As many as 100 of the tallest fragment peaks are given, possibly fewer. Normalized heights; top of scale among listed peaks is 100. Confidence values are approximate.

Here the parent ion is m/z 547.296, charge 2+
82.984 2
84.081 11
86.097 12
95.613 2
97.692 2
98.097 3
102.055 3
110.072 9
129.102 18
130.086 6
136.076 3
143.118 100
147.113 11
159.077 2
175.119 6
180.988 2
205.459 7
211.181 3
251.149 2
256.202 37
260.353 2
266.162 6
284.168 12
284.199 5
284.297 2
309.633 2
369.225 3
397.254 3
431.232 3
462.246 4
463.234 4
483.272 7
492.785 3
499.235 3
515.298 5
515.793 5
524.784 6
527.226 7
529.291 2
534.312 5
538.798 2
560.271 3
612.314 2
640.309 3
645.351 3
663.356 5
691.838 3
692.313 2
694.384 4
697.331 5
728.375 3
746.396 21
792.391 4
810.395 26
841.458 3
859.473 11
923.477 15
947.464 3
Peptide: [+57.0215]-ILM[+15.9949]EHIHK, probability 0.85
Modifications: carbamidomethylation on the N-terminus and oxidation on M3
Elemental formula: C48H80N14O13S
Theoretical neutral mass: 1092.5750 Da
Intensity explained: 79%
Bond coverage: 7 of 7
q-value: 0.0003
Measured neutral mass: 1092.577 Da
Identified fragments: 147.113: y1, 284.168: y2, 397.254: y3, 534.312: y4, 663.356: y5, 810.395: y6, 923.477: y7, 462.246: y7(2+), 284.199: b2, 431.232: b3, 560.271: b4, 697.331: b5, 947.464: b7, 129.102: y1-H2O, 130.086: y1-NH3, 266.162: y2-H2O, 645.351: y5-H2O, 746.396: y6-CH4SO, 792.391: y6-H2O, 859.473: y7-CH4SO, 143.118: a1, 256.202: a2, 515.298: precursor-CH4SO(2+), 251.149: internal HI, 527.226: internal LM[+15.9949]EH, 84.081: immonium K-NH3, 86.097: immonium L/I, 102.055: immonium E, 110.072: immonium H

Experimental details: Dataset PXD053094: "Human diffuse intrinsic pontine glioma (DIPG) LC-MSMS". In terms of species, the sample is from Homo sapiens. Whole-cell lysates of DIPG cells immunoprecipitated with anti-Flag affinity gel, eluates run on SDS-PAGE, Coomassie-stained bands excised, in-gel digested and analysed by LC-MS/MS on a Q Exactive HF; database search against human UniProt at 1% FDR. Digest: trypsin. MS instrument: Q Exactive HF | fragmentation: HCD.